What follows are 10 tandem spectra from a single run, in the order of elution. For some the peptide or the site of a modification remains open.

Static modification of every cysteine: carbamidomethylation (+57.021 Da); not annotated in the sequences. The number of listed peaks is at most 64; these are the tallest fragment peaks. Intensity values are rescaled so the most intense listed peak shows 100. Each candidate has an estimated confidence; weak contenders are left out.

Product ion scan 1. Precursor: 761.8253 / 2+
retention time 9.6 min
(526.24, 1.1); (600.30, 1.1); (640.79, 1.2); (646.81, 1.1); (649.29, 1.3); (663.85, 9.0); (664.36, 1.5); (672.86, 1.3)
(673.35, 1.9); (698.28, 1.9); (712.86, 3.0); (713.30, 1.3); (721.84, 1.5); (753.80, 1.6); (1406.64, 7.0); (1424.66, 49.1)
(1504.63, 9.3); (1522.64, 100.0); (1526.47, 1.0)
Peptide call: DRANS(ph)TQSRLS(ph)K (very low); or DRANS(ph)TQS(ph)RLSK (very low); or DRANS(ph)T(ph)QSRLSK (very low); or DRANSTQS(ph)RLS(ph)K (very low)
Neutral mass: 1521.636 Da
Ion assignments (first sequence): 526.24 b5-H3PO4 | 1522.64 precursor

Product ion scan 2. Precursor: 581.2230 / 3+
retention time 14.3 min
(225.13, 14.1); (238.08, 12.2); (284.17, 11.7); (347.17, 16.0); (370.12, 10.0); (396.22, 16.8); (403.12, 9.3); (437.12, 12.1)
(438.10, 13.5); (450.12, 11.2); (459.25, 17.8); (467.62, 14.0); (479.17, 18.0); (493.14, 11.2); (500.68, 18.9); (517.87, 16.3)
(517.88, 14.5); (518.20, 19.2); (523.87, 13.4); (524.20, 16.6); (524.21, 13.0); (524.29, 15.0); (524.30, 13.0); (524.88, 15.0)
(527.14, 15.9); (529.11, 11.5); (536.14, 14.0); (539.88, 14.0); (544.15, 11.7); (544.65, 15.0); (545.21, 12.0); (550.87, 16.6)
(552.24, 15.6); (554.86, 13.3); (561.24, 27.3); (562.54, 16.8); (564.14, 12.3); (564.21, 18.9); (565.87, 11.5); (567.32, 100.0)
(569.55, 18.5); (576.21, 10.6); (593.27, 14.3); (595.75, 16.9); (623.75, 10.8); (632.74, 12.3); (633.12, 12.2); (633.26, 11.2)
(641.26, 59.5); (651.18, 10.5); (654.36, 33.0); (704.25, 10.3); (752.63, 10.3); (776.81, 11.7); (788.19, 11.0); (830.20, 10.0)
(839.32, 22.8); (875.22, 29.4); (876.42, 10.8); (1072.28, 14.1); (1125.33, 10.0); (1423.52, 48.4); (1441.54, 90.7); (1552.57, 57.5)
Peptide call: GDQCCY(ph)SHSPPTPR (high)
Error: +4.9 ppm
Explained intensity: 44%
Source protein: tRNA (guanine(26)-N(2))-dimethyltransferase (TRMT1, Q9NXH9)
Location: 617-630
Neutral mass: 1740.647 Da
Ion assignments: 284.17 y5++ | 396.22 y7++ | 523.87 y12+++ | 524.20 y12+++ 13C | 536.14 b8-NH3++ | 544.65 b8++ | 552.24 y9-H2O++ | 561.24 y9++ | 567.32 y5 | 632.74 y10-NH3++ | 641.26 y10++ | 654.36 y6 | 1423.52 y11-H2O | 1441.54 y11 | 1552.57 y12-NH3

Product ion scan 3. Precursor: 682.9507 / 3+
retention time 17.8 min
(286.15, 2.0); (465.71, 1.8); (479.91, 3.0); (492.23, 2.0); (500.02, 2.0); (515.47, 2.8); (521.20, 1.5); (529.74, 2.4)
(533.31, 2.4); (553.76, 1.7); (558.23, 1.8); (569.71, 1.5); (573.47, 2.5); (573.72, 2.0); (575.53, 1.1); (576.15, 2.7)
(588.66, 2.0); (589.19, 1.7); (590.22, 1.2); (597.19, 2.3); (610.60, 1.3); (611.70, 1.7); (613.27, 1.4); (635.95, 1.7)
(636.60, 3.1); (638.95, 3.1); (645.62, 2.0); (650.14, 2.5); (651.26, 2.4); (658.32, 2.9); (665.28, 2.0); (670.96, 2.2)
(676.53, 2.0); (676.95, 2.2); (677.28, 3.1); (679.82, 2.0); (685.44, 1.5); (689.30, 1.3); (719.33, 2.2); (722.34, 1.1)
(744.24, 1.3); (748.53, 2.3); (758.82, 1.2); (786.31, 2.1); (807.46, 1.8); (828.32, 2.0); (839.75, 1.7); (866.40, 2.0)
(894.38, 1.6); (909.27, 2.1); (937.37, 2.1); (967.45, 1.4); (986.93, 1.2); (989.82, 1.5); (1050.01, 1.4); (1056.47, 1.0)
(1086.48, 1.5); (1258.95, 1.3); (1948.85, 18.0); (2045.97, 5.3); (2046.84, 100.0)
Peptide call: SGDCIRHS(ph)STFDQTAER (low); or SGDCIRHSS(ph)TFDQTAER (low)
Source protein: TSC22 domain family protein 2 (TSC22D2, O75157)
Location: 198-214
Neutral mass: 2045.830 Da
Ion assignments (first sequence): 286.15 y2-H2O | 676.95 precursor-H2O+++ | 677.28 precursor-NH3+++ | 689.30 b6 | 719.33 y6 | 786.31 b13++ | 828.32 b14-NH3++ | 866.40 y7 | 894.38 y14++ | 967.45 y8 | 2046.84 precursor

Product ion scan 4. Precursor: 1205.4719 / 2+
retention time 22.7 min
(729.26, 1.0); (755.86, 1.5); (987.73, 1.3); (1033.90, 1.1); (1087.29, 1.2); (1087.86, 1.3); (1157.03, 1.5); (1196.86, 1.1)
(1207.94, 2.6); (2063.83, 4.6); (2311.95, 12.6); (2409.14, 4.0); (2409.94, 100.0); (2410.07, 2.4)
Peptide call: SSGDPEQIKEDS(ph)LSEES(ph)ADAR (very low); or SSGDPEQIKEDSLS(ph)EES(ph)ADAR (very low); or SSGDPEQIKEDS(ph)LS(ph)EESADAR (very low)
Neutral mass: 2408.929 Da
Ion assignments (first sequence): 1033.90 b19-H3PO4++ | 2063.83 y17 | 2409.94 precursor

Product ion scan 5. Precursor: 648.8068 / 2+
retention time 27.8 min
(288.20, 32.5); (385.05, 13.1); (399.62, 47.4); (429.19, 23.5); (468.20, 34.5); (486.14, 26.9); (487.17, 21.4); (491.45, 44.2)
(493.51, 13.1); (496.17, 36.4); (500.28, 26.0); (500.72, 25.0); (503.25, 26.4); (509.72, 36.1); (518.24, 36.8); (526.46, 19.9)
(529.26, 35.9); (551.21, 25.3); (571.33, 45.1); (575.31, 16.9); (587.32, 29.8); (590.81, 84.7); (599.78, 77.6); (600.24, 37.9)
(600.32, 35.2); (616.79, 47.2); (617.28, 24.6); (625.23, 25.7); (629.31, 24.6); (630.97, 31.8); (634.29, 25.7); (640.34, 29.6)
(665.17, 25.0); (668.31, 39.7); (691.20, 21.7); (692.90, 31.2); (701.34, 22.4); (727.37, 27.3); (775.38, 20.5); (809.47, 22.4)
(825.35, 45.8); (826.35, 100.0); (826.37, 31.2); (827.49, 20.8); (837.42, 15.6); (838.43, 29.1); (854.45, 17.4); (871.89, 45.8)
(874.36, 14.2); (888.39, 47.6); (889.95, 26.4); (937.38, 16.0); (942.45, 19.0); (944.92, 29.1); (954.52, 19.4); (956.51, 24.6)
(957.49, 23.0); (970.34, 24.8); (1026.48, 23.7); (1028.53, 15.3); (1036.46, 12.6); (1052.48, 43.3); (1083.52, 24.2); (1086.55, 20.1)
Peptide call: IMVQS(ph)ASPDIR (moderate); or IMVQSAS(ph)PDIR (very low)
Source protein: Kinesin-like protein KIF13B (KIF13B, Q9NQT8)
Location: 1491-1501
Neutral mass: 1295.599 Da
Ion assignments (first sequence): 288.20 y2 | 468.20 y8-H2O++ | 500.28 y4 | 587.32 y5 | 640.34 y6-H2O | 727.37 y7-H3PO4 | 825.35 y7 | 1052.48 y9

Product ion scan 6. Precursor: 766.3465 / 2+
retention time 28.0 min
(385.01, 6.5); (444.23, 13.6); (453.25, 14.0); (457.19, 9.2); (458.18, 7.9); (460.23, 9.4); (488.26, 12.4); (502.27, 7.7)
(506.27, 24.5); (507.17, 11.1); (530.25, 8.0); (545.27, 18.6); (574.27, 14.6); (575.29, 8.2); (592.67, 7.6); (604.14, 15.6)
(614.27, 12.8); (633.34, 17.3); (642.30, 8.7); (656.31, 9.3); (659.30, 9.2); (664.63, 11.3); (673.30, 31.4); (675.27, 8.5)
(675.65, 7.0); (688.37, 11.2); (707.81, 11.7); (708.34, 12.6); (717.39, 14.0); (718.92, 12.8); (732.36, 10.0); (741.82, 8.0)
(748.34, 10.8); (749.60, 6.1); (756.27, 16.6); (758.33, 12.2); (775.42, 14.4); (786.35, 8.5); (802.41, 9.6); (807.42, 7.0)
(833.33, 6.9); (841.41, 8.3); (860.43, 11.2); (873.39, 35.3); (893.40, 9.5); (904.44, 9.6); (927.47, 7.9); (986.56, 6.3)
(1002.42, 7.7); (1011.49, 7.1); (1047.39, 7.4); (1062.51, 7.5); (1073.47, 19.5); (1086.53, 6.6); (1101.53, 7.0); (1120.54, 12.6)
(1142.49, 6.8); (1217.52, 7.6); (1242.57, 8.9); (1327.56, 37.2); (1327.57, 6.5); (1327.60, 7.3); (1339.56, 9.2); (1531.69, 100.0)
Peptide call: VSQGSAESLS(ph)PSFR (high)
Error: +4.5 ppm
Explained intensity: 42%
Source protein: Inactive tyrosine-protein kinase PRAG1 (PRAG1, Q86YV5)
Location: 736-749
Neutral mass: 1530.678 Da
Ion assignments: 488.26 y4-H2O | 506.27 y4 | 530.25 b6 | 575.29 y5-H3PO4 | 659.30 b7 | 673.30 y12++ | 688.37 y6-H3PO4 | 707.81 y13-H2O++ | 775.42 y7-H3PO4 | 786.35 y6 | 841.41 b9-H2O | 873.39 y7 | 904.44 y8-H3PO4 | 1002.42 y8 | 1073.47 y9 | 1142.49 y10-H2O | 1217.52 y11 | 1327.57 y12-H2O | 1339.56 b13-H2O | 1531.69 precursor

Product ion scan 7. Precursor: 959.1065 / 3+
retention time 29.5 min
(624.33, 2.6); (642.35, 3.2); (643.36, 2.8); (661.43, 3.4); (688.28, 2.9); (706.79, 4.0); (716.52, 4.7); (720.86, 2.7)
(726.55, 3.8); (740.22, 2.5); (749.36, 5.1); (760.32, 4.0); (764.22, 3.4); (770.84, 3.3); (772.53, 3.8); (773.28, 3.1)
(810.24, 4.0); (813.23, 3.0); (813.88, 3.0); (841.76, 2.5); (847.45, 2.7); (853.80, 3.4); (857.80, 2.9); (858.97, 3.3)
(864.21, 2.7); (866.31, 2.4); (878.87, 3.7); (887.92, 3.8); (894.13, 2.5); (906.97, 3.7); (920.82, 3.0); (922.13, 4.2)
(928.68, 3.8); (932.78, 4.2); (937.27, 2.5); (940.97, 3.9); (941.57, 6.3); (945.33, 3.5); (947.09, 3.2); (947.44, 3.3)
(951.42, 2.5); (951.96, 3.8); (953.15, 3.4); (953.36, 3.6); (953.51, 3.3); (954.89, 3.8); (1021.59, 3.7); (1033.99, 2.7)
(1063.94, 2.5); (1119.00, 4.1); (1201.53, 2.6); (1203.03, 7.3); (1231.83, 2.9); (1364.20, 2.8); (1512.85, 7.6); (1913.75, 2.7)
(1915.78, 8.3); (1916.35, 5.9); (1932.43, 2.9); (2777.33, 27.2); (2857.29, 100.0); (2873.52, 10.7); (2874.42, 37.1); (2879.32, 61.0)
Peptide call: ESGVVAVS(ph)PEKSES(ph)PQKEDGLSSQLK (low); or ESGVVAVS(ph)PEKS(ph)ESPQKEDGLSSQLK (very low)
Neutral mass: 2874.298 Da
Ion assignments (first sequence): 624.33 b7-H2O | 642.35 b7 | 847.45 y8 | 1033.99 y18++ | 1063.94 b19-NH3++

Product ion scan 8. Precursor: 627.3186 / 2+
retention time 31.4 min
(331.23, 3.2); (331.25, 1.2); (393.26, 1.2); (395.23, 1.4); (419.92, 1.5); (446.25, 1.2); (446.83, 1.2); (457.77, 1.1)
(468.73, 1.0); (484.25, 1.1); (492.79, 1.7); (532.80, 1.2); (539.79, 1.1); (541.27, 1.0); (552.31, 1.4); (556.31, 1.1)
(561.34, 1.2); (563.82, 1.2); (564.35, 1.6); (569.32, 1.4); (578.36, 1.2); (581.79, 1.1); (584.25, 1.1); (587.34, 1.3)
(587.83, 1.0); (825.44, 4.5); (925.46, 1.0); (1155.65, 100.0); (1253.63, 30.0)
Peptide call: TAS(ph)ELLLDRR (high); or T(ph)ASELLLDRR (very low)
Error: +4.0 ppm
Explained intensity: 8%
Source protein: Piezo-type mechanosensitive ion channel component 1 (PIEZO1, Q92508)
Location: 1644-1653
Neutral mass: 1252.623 Da
Ion assignments (first sequence): 331.23 y2 | 393.26 y6++ | 446.25 y3 | 457.77 y7++ | 484.25 b5-H3PO4 | 541.27 y8++ | 825.44 b8-H3PO4

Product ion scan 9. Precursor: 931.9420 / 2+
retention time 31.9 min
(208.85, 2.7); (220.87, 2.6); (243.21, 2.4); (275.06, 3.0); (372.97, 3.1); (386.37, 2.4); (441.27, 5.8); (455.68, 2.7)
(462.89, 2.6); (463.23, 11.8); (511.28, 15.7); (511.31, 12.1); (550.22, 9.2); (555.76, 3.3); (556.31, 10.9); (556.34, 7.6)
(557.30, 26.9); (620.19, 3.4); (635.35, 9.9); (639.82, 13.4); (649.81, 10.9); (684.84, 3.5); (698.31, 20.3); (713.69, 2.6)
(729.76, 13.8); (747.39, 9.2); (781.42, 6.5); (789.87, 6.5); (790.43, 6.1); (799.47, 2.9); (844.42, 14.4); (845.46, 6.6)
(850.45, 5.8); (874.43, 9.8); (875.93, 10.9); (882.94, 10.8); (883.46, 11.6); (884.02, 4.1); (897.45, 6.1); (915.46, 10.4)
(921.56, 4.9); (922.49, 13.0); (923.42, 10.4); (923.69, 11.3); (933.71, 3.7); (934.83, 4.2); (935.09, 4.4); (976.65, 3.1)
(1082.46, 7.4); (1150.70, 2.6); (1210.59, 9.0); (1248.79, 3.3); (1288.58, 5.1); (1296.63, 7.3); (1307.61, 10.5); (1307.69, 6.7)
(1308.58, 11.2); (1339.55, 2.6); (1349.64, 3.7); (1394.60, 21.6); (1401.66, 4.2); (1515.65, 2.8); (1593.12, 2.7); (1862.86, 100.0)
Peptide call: NGILASPQS(ph)APGNLDNSK (high)
Error: +6.6 ppm
Explained intensity: 24%
Neutral mass: 1861.869 Da
Ion assignments: 463.23 y4 | 556.31 b6 | 635.35 b7-H2O | 781.42 b8 | 789.87 y15++ | 844.42 y8 | 850.45 b9-H3PO4 | 882.94 precursor-H3PO4++ | 897.45 y9-H2O | 915.46 y9 | 923.42 precursor-NH3++ | 1082.46 y10 | 1296.63 y13-H3PO4 | 1394.60 y13

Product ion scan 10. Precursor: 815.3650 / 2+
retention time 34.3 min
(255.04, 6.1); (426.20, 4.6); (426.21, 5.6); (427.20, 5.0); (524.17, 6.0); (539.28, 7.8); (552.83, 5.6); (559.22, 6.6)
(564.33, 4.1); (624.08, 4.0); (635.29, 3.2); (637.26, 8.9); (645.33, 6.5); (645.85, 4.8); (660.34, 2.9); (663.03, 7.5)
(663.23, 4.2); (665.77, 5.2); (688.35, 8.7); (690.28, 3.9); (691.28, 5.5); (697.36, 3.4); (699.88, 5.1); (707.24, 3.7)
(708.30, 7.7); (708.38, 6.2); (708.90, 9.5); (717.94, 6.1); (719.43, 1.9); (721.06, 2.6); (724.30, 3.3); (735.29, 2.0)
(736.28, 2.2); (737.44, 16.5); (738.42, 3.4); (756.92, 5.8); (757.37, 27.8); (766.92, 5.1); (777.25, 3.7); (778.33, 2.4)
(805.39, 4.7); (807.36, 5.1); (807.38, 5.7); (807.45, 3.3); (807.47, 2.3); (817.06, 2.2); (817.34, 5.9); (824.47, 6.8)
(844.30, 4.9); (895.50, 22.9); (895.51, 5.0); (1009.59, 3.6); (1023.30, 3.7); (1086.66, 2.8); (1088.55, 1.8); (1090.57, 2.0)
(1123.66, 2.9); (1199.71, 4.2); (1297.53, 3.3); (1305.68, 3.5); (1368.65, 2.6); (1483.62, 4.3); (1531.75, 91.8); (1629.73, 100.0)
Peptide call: S(ph)SSS(ph)LLASPGHISVK (very low); or SS(ph)SS(ph)LLASPGHISVK (very low); or S(ph)SS(ph)SLLASPGHISVK (very low); or SS(ph)S(ph)SLLASPGHISVK (very low)
Source protein: Extended synaptotagmin-2 (ESYT2, A0FGR8)
Location: 736-750
Neutral mass: 1628.715 Da
Ion assignments (first sequence): 255.04 b2 | 524.17 b5-H3PO4 | 552.83 y11-NH3++ | 637.26 b6-H3PO4 | 688.35 y13++ | 708.30 b7-H3PO4 | 719.43 y7-H2O | 737.44 y7 | 807.45 y8-NH3 | 824.47 y8 | 895.50 y9 | 1297.53 b12 | 1483.62 b14 | 1629.73 precursor

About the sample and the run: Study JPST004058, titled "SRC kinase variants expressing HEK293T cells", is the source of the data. The biological material was derived from Homo sapiens. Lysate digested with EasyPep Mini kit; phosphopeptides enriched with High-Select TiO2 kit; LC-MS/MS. Recorded for this sample: strain: HEK293T; material: cell lysate; extract: TiO2 phosphopeptide enrichment. Peptides were generated by digestion with trypsin.